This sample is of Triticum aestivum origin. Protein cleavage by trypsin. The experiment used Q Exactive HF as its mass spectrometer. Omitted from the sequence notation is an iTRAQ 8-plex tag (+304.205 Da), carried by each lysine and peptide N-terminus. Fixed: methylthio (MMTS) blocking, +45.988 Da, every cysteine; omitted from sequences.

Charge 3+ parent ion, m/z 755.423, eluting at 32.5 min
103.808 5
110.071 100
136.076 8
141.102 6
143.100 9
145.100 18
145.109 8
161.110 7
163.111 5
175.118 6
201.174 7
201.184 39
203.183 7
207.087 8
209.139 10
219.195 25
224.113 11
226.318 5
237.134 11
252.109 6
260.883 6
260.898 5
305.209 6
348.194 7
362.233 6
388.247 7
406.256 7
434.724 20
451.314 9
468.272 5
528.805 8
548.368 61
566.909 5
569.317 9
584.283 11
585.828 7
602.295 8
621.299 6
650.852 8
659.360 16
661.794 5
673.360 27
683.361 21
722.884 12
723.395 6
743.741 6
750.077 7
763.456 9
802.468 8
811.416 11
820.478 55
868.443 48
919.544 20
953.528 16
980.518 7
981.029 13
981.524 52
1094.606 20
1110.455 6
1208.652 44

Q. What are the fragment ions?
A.
immonium H: 110.071
immonium Y: 136.076
internal HV-28: 209.139
internal NH-28: 224.113
internal HV: 237.134
internal NH: 252.109
intact tag: 305.209
b1: 406.256
y1: 451.314
y8(2+): 528.805
y2: 548.368
b2: 569.317
y9(2+): 585.828
b9(2+): 673.360
b3: 683.361
b10(2+): 722.884
y5: 763.456
y6-18: 802.468
b4: 811.416
y6: 820.478
b5: 868.443
y7: 919.544
a6: 953.528
b6: 981.524
b7: 1094.606
b8: 1208.652

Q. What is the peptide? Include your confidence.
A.
* TYNQGLINHVGGGTPK | 99%

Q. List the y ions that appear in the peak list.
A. y1, y2, y5, y6, y7, y8 and y9.

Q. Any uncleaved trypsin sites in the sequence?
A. Missed cleavages: none.

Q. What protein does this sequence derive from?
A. Glucan endo-1,3-beta-D-glucosidase (O82716), residues 277 to 292; number of other genes with the same peptide: 8.

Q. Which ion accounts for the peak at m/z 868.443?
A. The peak at m/z 868.443 is assigned to b5, which represents the first 5 residues (TYNQG), charge 1+.